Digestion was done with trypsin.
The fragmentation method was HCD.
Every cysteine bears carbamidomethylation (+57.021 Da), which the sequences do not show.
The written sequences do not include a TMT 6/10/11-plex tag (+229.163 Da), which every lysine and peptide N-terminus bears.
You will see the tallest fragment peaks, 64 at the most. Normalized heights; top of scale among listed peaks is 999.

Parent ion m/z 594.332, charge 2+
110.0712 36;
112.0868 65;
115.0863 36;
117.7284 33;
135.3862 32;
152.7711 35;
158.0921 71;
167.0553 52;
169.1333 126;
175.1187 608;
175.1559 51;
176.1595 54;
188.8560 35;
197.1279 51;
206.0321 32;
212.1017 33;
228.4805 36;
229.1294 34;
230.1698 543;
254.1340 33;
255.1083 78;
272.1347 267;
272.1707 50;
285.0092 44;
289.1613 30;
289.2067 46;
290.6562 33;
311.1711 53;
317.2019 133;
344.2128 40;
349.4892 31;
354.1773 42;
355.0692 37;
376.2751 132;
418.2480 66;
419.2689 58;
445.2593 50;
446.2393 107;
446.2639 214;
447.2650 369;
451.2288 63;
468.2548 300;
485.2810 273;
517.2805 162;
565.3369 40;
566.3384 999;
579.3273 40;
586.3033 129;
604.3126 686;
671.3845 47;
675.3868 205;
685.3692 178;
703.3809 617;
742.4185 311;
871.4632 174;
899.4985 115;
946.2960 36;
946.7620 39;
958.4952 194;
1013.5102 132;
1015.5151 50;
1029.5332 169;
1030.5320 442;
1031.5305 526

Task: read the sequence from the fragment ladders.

Since the precursor at m/z 594.332 has charge 2+, its neutral mass is 1186.649 Da.

Starting from water plus a proton (19.018), the y series reads from the C-terminus:
y1 175.1187: +156.1009 = R
y2 289.1613: +114.0426 = N
y4 485.2810: +196.1197 = a gap, perhaps P + V
y6 671.3845: +186.1035 = a gap, perhaps S + V
y7 742.4185: +71.0340 = A
y8 871.4632: +129.0447 = E
MH+ exceeds the last y ion by 316.19, corresponding to S with the terminal +229.16

We read the b series from the N-terminus, starting from a proton (1.007):
b1 317.2019: +316.1946 = S with the terminal +229.16
b2 446.2393: +129.0374 = E
b3 517.2805: +71.0412 = A
b4 604.3126: +87.0321 = S
b5 703.3809: +99.0683 = V
b7 899.4985: +196.1176 = a gap, perhaps P + V
Taking water and the last b ion from MH+ leaves 270.15 = a gap, perhaps N + R

What the steps support is SEASV<gap 196.1176>NR; they leave the rest open.

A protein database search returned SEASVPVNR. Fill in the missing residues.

PV weighs 196.121, for the gap of 196.1176.
Calculated mass 1186.651 Da; observed 1186.649 Da.

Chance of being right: 0.99
Peak labels: [(175.1187, "y1"), (289.1613, "y2"), (485.2810, "y4"), (671.3845, "y6"), (742.4185, "y7"), (871.4632, "y8"), (317.2019, "b1"), (446.2393, "b2"), (517.2805, "b3"), (604.3126, "b4"), (703.3809, "b5"), (899.4985, "b7"), (158.0921, "y1-NH3"), (272.1347, "y2-NH3"), (468.2548, "y4-NH3"), (586.3033, "b4-H2O"), (685.3692, "b5-H2O"), (289.2067, "a1"), (418.2480, "a2"), (675.3868, "a5"), (169.1333, "int. VP-CO"), (197.1279, "int. VP"), (311.1711, "int. PVN"), (112.0868, "R-NH3 immonium"), (230.1698, "intact tag")]